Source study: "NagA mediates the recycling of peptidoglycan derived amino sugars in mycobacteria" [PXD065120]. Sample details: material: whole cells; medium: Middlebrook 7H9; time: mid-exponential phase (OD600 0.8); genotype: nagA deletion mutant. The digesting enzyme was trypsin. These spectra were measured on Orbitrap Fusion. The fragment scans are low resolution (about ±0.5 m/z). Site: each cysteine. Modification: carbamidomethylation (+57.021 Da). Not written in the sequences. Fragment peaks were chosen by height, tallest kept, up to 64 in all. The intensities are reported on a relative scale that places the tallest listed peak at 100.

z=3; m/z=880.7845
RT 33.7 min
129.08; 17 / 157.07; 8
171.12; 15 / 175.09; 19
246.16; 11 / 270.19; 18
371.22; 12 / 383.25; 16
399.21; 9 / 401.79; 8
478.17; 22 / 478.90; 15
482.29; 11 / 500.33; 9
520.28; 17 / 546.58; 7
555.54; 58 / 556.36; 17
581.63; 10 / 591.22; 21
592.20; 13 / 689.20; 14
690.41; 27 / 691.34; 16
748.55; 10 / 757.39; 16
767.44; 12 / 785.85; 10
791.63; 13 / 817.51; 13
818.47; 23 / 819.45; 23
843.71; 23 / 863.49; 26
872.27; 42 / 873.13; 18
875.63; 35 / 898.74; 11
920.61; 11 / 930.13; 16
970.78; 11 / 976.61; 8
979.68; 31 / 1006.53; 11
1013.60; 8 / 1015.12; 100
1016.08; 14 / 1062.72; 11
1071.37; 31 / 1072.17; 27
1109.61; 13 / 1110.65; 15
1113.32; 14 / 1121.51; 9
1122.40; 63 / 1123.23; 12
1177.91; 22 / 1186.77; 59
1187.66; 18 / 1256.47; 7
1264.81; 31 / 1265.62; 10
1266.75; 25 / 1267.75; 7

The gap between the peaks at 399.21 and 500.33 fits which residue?
The gap comes to 101.12. The residue that fits is threonine (T), residue mass 101.05.

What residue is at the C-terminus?
The residue is arginine (R).

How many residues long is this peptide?
24 residues in total.

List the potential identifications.
LGVETIAVDRYENAPGHQVAHHAR
Estimated confidence: almost certain
Not ruled out: none

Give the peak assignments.
y1-18 at 157.07, b2 at 171.12, y1 at 175.09, y2 at 246.16, b3 at 270.19, a4 at 371.22, y3 at 383.25, b4 at 399.21, b5-18 at 482.29, b5 at 500.33, y4 at 520.28, y10(2+) at 555.54, y5 at 591.22, y6 at 690.41, b14-18(2+) at 757.39, y7 at 818.47, b16(2+) at 843.71, y15(2+) at 872.27, y16-18(2+) at 920.61, y19(2+) at 1071.37, y10 at 1109.61, y20(2+) at 1121.51